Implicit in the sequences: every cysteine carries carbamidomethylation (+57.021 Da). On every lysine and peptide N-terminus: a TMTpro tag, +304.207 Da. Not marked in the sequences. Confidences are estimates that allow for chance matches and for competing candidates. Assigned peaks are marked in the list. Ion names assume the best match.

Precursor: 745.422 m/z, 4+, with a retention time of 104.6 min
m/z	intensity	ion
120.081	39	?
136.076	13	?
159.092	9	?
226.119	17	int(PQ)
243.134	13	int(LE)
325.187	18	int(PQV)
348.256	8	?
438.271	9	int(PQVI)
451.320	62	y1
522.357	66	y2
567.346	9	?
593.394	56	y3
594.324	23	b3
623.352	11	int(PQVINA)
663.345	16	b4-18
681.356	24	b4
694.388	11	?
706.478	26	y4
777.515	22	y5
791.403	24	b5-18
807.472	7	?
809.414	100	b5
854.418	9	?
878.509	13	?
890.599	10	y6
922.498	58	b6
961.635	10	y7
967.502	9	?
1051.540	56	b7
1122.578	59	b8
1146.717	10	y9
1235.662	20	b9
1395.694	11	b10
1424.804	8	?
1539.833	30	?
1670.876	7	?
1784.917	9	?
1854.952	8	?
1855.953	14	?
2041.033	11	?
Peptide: MSASQLEALCPQVINAALALAAK
Chance of being right: 99%
PTMs: only the fixed ones
Formula: C118[13C]14H226N30[15N]4O38S2
Calculated monoisotopic mass: 2977.6590 Da
Bonds covered: 16 of 22
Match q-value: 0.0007
Species: Rattus norvegicus
Neutral mass: 2977.659 Da

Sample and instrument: Organism(s): Rattus norvegicus. Conditions of this sample: material: hippocampus; time: young adult (8 weeks old at start); tmt mix: ethanol gavage and water gavage rats; fraction: 18. Digestion enzyme: trypsin. Measurements were performed with Q Exactive HF as the instrument.